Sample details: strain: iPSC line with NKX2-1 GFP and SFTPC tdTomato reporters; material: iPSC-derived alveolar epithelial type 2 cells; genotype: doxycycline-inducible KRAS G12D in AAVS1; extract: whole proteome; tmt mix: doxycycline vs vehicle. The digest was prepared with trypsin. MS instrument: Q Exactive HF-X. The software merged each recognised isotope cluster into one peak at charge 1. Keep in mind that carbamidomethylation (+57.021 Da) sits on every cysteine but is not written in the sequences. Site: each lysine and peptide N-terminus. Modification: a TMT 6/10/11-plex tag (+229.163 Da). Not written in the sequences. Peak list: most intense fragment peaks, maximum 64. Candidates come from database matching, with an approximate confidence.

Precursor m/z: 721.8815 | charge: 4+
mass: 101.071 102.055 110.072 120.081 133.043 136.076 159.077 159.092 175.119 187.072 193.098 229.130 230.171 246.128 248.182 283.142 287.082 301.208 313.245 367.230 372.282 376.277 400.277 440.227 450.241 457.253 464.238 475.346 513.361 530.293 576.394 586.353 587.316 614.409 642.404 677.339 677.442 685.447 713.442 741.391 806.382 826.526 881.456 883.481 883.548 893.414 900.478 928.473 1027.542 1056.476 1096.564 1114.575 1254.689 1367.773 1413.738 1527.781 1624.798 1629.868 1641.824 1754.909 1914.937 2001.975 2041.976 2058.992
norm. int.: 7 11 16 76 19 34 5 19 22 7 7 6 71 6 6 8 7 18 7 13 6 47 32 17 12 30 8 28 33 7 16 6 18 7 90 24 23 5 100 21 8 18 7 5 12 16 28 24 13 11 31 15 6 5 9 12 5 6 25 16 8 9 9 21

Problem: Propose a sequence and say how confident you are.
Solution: AVLEALGSCLNNKYSEGYPGQR
Reliability: 0.99
Runners-up: none found

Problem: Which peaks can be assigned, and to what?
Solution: 101.071 -> immonium Q; 102.055 -> immonium E; 133.043 -> immonium C(cam); 136.076 -> immonium Y; 159.077 -> EG-CO internal; 175.119 -> y1; 187.072 -> EG internal; 229.130 -> y4²⁺; 230.171 -> cleaved tag; 283.142 -> PGQ internal; 301.208 -> b1; 372.282 -> a2; 400.277 -> b2; 440.227 -> y4-NH3; 457.253 -> y4; 513.361 -> b3; 586.353 -> NNK internal; 614.409 -> a4; 642.404 -> b4; 677.339 -> y6; 685.447 -> a5; 713.442 -> b5; 806.382 -> y7; 826.526 -> b6; 883.548 -> b7; 893.414 -> y8; 1056.476 -> y9; 1413.738 -> y10; 1527.781 -> y11; 1624.798 -> y12-NH3; 1641.824 -> y12; 1754.909 -> y13; 1914.937 -> y14; 2001.975 -> y15; 2041.976 -> y16-NH3; 2058.992 -> y16

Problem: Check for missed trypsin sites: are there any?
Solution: The chain stayed uncut after K13, which makes 1.

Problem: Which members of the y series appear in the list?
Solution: y1, y4, y6, y7, y8, y9, y10, y11, y12, y13, y14, y15 and y16.

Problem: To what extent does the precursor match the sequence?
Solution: Using the theoretical m/z of 721.8811, one obtains an error of +0.5 ppm.

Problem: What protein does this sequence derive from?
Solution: Serine hydroxymethyltransferase, cytosolic (SHMT1, P34896), residues 60 to 81.